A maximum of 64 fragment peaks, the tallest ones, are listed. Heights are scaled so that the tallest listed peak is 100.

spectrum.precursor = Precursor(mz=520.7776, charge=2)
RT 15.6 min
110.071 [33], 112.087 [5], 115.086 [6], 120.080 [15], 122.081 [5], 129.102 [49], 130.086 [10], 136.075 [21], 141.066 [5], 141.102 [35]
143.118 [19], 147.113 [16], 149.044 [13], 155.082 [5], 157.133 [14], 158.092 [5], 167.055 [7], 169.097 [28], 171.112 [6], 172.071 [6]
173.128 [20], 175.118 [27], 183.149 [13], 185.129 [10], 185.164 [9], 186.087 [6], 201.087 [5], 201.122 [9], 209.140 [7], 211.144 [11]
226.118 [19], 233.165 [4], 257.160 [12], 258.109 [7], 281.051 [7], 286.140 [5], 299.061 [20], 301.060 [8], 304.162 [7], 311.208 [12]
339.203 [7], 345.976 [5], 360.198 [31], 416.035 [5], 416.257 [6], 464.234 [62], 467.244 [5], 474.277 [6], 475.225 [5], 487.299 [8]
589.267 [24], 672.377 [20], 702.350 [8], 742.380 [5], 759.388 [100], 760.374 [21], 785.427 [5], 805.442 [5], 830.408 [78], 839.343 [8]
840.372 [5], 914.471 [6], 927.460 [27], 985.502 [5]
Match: IPAGINDGQR 0.99
Mods: none
Formula: C43H73N15O15
Calculated monoisotopic mass: 1039.5411 Da
Precursor error: -0.4 ppm
Bond coverage: 7 of 9
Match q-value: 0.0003
Measured neutral mass: 1039.541 Da
Order not fixed by the main ion series: A3-G4, G8-Q9
Fragment matches: 830.408 = y8; 464.234 = y9++; 141.102 = PA-CO internal; 360.198 = y3; 169.097 = PA internal; 175.118 = y1; 927.460 = y9; 589.267 = y5; 143.118 = GI-CO internal; 226.118 = PAG internal; 183.149 = a2; 311.208 = a4; 211.144 = b2; 702.350 = y6; 339.203 = b4; 171.112 = GI internal; 186.087 = GQ internal; 158.092 = y1-NH3; 475.225 = y4; 112.087 = imm. R-NH3

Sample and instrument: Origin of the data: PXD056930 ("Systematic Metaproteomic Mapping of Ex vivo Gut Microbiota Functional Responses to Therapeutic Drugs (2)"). Experimental condition: organism: human gut metagenome; material: feces (ex vivo cultured gut microbiota). Protease for the digest: trypsin. Fragmentation: HCD; instrument: Orbitrap Exploris 480.